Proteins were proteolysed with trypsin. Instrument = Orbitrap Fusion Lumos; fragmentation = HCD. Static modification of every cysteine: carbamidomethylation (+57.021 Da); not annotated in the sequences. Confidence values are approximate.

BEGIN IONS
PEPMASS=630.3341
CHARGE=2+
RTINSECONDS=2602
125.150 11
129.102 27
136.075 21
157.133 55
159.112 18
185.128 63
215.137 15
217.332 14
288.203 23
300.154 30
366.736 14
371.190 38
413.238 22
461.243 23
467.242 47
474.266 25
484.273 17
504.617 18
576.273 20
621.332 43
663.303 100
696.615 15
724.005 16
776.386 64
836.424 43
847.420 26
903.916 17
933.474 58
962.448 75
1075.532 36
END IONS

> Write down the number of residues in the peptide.
Length: 12 residues.

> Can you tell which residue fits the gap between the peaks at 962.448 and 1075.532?
Spacing 113.084 -> leucine or isoleucine (L/I), residue mass 113.084.

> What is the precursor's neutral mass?
The calculation (m/z − 1.00728) × 2 returns 1258.654 Da.

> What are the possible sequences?
ALLDALSDQASR
Probability correct: 0.99

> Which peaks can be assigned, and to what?
a2+ (157.133) | b2+ (185.128) | internal LDA (300.154) | b4+ (413.238) | y4+ (461.243) | b5+ (484.273) | y5+ (576.273) | y6+ (663.303) | y7+ (776.386) | y8+ (847.420) | y9+ (962.448) | y10+ (1075.532)